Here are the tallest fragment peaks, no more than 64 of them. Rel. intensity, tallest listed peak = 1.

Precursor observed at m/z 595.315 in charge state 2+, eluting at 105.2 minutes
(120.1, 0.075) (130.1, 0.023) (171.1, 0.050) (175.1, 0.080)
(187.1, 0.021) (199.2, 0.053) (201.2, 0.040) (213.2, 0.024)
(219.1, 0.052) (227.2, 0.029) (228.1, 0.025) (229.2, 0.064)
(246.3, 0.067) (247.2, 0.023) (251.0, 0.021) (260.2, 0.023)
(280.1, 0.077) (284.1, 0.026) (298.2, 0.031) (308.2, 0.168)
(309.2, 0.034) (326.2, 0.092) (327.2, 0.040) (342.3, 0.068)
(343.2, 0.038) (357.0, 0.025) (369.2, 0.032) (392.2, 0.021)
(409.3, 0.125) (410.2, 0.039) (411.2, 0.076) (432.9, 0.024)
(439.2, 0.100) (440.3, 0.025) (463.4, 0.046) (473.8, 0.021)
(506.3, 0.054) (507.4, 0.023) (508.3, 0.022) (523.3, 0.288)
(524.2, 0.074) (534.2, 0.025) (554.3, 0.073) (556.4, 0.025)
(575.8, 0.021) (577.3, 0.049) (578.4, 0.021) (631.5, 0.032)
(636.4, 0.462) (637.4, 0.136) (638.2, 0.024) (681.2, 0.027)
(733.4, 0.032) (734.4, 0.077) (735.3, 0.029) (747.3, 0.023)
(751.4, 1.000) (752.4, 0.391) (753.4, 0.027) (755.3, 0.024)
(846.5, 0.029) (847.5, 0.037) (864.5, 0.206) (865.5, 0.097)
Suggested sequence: [Gln->pyro-Glu]-QTLLDLNYAR
ID confidence: 0.99
Molecular formula: C53H84N14O17
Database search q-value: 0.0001
Neutral mass: 1188.615 Da
Order not shown by the fragments: Q1-T2
Peaks accounted for: 175.1 [y(1)], 213.2 [b(2)], 229.2 [y(2)-NH3], 246.3 [y(2)], 298.2 [a(3)], 308.2 [b(3)-H2O], 326.2 [b(3)], 409.3 [y(3)], 410.2 [y(3) isotope], 411.2 [a(4)], 439.2 [b(4)], 440.3 [b(4) isotope], 506.3 [y(4)-NH3], 507.4 [y(4)-NH3 isotope], 523.3 [y(4)], 524.2 [y(4) isotope], 554.3 [b(5)], 636.4 [y(5)], 637.4 [y(5) isotope], 733.4 [y(6)-H2O], 734.4 [y(6)-NH3], 735.3 [y(6)-NH3 isotope], 751.4 [y(6)], 752.4 [y(6) isotope], 846.5 [y(7)-H2O], 847.5 [y(7)-NH3], 864.5 [y(7)], 865.5 [y(7) isotope]

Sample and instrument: Cleavage enzyme: trypsin. Acquired on Orbitrap Fusion with HCD. Fragment masses are of low resolution, good to about 0.5 m/z.